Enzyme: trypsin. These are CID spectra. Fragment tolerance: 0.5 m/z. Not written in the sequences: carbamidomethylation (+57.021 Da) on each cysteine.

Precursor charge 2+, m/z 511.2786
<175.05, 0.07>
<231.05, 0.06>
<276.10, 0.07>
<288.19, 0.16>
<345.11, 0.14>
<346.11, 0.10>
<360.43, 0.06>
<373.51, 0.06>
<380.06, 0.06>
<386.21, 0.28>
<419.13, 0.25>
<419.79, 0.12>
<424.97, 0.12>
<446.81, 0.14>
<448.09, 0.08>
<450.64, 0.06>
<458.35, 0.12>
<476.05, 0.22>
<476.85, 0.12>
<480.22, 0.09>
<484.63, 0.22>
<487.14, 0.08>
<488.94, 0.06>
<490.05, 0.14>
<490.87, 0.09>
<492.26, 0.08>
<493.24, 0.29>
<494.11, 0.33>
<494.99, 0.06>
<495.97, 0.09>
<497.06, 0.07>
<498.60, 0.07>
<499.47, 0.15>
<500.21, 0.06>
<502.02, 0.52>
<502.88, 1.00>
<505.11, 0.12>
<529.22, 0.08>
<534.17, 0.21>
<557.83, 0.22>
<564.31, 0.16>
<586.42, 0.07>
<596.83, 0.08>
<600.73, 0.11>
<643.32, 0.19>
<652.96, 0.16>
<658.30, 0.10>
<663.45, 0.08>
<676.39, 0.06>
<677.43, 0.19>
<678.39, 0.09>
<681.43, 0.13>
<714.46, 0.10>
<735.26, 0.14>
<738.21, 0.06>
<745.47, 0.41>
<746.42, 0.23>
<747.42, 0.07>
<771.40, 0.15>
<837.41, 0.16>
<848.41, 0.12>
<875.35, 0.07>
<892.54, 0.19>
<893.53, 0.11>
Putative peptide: ALCIAFAQK
Estimated probability: 99%
Elemental formula: C46H76N12O12S
Calculated monoisotopic mass: 1020.5426 Da
Precursor error: +0.0 ppm
Bond coverage: 7 of 8
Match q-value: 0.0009
Neutral mass: 1020.543 Da
Matched peaks:
<175.05, 0.07> none
<231.05, 0.06> none
<276.10, 0.07> none
<288.19, 0.16> none
<345.11, 0.14> b3
<346.11, 0.10> none
<360.43, 0.06> none
<373.51, 0.06> none
<380.06, 0.06> none
<386.21, 0.28> none
<419.13, 0.25> none
<419.79, 0.12> none
<424.97, 0.12> none
<446.81, 0.14> none
<448.09, 0.08> none
<450.64, 0.06> none
<458.35, 0.12> b4
<476.05, 0.22> none
<476.85, 0.12> none
<480.22, 0.09> none
<484.63, 0.22> none
<487.14, 0.08> none
<488.94, 0.06> none
<490.05, 0.14> none
<490.87, 0.09> none
<492.26, 0.08> none
<493.24, 0.29> y4
<494.11, 0.33> none
<494.99, 0.06> none
<495.97, 0.09> none
<497.06, 0.07> none
<498.60, 0.07> none
<499.47, 0.15> none
<500.21, 0.06> none
<502.02, 0.52> precursor-H2O^2+
<502.88, 1.00> none
<505.11, 0.12> none
<529.22, 0.08> b5
<534.17, 0.21> none
<557.83, 0.22> none
<564.31, 0.16> y5
<586.42, 0.07> none
<596.83, 0.08> none
<600.73, 0.11> none
<643.32, 0.19> none
<652.96, 0.16> none
<658.30, 0.10> b6-H2O
<663.45, 0.08> none
<676.39, 0.06> b6
<677.43, 0.19> y6
<678.39, 0.09> y6 iso1
<681.43, 0.13> none
<714.46, 0.10> none
<735.26, 0.14> none
<738.21, 0.06> none
<745.47, 0.41> none
<746.42, 0.23> none
<747.42, 0.07> b7
<771.40, 0.15> none
<837.41, 0.16> y7
<848.41, 0.12> none
<875.35, 0.07> b8
<892.54, 0.19> none
<893.53, 0.11> none